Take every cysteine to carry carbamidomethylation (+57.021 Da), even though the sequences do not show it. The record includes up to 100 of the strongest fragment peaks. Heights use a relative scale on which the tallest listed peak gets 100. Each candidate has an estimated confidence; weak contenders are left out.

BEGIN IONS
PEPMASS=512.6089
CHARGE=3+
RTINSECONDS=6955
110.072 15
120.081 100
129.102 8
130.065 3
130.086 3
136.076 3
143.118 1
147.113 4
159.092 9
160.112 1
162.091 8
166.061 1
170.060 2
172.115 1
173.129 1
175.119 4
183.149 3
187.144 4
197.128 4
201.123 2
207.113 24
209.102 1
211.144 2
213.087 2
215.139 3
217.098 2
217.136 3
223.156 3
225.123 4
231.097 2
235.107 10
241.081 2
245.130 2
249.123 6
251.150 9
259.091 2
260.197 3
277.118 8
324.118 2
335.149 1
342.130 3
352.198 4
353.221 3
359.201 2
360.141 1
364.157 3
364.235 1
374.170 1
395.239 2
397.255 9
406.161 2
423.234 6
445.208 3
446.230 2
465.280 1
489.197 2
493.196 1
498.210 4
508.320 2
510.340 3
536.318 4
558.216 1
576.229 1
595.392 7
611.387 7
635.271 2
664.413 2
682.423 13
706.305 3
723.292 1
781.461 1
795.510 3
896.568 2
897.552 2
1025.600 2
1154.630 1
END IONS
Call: FSFEETIATLHLK - 99%
Modifications: none
Precursor error: +1.1 ppm
Bond coverage: 10 of 12
Observed mass: 1534.805 Da
Order taken from the database: F1-S2, E5-T6
Ion assignments:
  110.07 imm H
  120.08 imm F
  129.10 y1-18
  130.09 y1-17
  147.11 y1
  187.14 int TI-28
  197.13 int TI-18
  207.11 a2
  213.09 int ET-18
  215.14 int TI
  217.10 b2-18
  223.16 int LH-28
  231.10 int ET
  235.11 b2
  241.08 int EE-18
  249.12 int FE-28
  251.15 int LH
  259.09 int EE
  260.20 y2
  277.12 int FE
  342.13 int EET-18
  352.20 int TLH
  360.14 int EET
  364.24 int LHL
  397.26 y3
  406.16 int FEE
  423.23 int ATLH
  465.28 int TLHL
  493.20 int SFEE
  510.34 y4
  611.39 y5
  664.41 y6-18
  682.42 y6
  723.29 b6-18
  795.51 y7
  1025.60 y9
  1154.63 y10

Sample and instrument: This sample is of Glycine max origin. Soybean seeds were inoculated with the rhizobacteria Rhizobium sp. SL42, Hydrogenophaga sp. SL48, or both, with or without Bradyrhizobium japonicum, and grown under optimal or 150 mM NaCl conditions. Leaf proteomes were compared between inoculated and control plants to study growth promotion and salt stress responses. Sample details: material: leaf; setting: growth chamber, vermiculite; time: 28 days after planting. Protease: trypsin. Source instrument: Q Exactive HF.